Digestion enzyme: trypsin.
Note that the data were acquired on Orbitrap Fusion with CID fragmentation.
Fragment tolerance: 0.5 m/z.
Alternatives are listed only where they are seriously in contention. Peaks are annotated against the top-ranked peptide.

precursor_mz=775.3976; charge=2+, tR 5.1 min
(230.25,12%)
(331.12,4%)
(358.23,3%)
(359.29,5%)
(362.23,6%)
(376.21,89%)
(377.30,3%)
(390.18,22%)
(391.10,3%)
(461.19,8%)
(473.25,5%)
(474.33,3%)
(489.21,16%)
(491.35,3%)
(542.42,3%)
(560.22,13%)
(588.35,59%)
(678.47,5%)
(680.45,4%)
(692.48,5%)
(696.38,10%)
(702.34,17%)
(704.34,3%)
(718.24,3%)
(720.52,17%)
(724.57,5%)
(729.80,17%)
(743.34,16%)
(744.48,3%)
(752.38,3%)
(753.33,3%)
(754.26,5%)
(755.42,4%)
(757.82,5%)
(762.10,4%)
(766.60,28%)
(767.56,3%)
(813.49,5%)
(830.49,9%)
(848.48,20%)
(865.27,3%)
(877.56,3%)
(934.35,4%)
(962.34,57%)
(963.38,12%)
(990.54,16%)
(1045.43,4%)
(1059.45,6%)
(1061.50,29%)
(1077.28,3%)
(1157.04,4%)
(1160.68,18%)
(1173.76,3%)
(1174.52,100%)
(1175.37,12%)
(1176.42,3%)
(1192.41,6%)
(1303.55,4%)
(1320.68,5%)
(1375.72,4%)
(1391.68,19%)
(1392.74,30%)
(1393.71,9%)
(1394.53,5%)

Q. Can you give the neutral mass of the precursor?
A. It comes to 1548.781 Da, via (m/z − 1.00728) × 2.

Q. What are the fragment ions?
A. 376.21 y1 +K[+229.1629] | 491.35 y2 +D | 588.35 y3 +P | 702.34 y4 +N | 830.49 y5 +Q | 990.54 y6 +C[+57.0215] | 1061.50 y7 +A | 1160.68 y8 +V | 390.18 b1 +[+229.1629]-C[+57.0215] | 489.21 b2 +V | 560.22 b3 +A | 720.52 b4 +C[+57.0215] | 848.48 b5 +Q | 962.34 b6 +N | 1059.45 b7 +P | 1174.52 b8 +D | 358.23 y1-H2O | 359.29 y1-NH3 | 473.25 y2-H2O | 813.49 y5-NH3 | 542.42 b3-H2O | 362.23 a1 | 461.19 a2 | 934.35 a6 | 766.60 precursor-H2O(2+) | 377.30 y1 M+1 | 391.10 b1 M+1 | 963.38 b6 M+1 | 1175.37 b8 M+1

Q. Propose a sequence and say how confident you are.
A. {"[+229.1629]-C[+57.0215]VAC[+57.0215]QNPDK[+229.1629]": "confident"}